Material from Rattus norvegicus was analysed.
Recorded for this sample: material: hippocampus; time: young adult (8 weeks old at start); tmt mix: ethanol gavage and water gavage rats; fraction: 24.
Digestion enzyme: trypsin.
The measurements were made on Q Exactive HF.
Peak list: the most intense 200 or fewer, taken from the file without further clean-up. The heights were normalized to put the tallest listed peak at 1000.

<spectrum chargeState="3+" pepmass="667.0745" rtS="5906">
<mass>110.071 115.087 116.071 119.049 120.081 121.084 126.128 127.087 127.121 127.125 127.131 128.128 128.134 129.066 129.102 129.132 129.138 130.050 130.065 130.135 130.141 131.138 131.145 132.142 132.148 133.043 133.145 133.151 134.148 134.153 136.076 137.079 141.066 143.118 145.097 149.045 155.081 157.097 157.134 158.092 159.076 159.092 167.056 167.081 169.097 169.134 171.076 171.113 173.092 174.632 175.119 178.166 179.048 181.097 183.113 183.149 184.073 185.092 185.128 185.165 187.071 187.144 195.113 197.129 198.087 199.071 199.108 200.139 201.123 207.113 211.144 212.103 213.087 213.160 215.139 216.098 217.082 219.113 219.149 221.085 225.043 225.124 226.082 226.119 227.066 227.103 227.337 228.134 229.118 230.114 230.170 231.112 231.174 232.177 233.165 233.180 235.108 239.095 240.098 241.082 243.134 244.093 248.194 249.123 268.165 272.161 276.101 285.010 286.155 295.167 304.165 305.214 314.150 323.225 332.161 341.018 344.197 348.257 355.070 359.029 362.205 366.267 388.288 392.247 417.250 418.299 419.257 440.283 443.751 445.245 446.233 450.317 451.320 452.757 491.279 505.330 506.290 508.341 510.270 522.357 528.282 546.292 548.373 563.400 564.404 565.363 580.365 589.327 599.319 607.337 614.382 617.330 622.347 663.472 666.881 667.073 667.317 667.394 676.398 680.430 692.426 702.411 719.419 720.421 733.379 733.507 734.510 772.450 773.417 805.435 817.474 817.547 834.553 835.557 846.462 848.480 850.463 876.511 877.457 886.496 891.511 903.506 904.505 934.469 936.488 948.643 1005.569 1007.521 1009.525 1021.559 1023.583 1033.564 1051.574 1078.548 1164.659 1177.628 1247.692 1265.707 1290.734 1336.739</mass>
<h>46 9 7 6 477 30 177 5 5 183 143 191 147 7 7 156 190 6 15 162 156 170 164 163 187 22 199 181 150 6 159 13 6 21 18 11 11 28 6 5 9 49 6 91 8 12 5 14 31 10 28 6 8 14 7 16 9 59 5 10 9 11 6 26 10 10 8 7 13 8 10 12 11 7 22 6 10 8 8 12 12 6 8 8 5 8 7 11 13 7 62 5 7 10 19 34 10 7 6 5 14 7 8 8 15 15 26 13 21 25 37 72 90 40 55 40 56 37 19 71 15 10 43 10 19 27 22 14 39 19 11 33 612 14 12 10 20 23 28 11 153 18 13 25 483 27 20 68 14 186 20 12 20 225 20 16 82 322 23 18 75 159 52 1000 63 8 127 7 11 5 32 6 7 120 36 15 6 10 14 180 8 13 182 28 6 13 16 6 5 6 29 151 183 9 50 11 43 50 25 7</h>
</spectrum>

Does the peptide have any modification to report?
Yes, the peptide is modified: a TMTpro tag on the N-terminus and a TMTpro tag on K13.

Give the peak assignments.
y1 +K[+304.2071]	451.320
y2 +L	564.404
y3 +V	663.472
y4 +A	734.510
y5 +T	835.557
y6 +L	948.643
b1 +[+304.2071]-N	419.257
b2 +S	506.290
b3 +T	607.337
b4 +L	720.421
b5 +P	817.474
b6 +S	904.505
b7 +F	1051.574
b8 +L	1164.659
b9 +T	1265.707
b10 +A	1336.739
y5-H2O	817.547
b3-H2O	589.327
b4-H2O	702.411
b6-H2O	886.496
b7-H2O	1033.564
b9-H2O	1247.692
a4	692.426
a6	876.511
a7	1023.583
prec^3	667.073
int(AV-CO)	143.118
int(TA-CO)	145.097
int(TA-H2O)	155.081
int(PS-CO)	157.097
int(PS-H2O)	167.081
int(AV)	171.113
int(TA)	173.092
int(LP-CO)	183.149
int(PS)	185.092
int(VL-CO)	185.165
int(TL-CO)	187.144
int(TL-H2O)	197.129
int(SF-CO)	207.113
int(LP)	211.144
int(VL)	213.160
int(TL)	215.139
int(SF)	235.108
int(TAV)	272.161
int(PSF-H2O)	314.150
int(PSF)	332.161
int(FLT-H2O)	344.197
int(FLT)	362.205
int(LPSF)	445.245
int(PSFLT)	546.292
int(PSFLTA)	617.330
F immonium	120.081
whole tag	305.214
reporter ion	126.128
reporter ion	127.121
reporter ion	127.125
reporter ion	127.131
reporter ion	128.128
reporter ion	128.134
reporter ion	129.132
reporter ion	129.138
reporter ion	130.135
reporter ion	130.141
reporter ion	131.138
reporter ion	131.145
reporter ion	132.142
reporter ion	132.148
reporter ion	133.145
reporter ion	133.151
reporter ion	134.148
reporter ion	134.153
F immonium isotope	121.084

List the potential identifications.
[+304.2071]-NSTLPSFLTAVLK[+304.2071]
Confidence: near certain, 99%

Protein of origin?
Huntingtin (Htt, P51111), residues 2349 to 2361.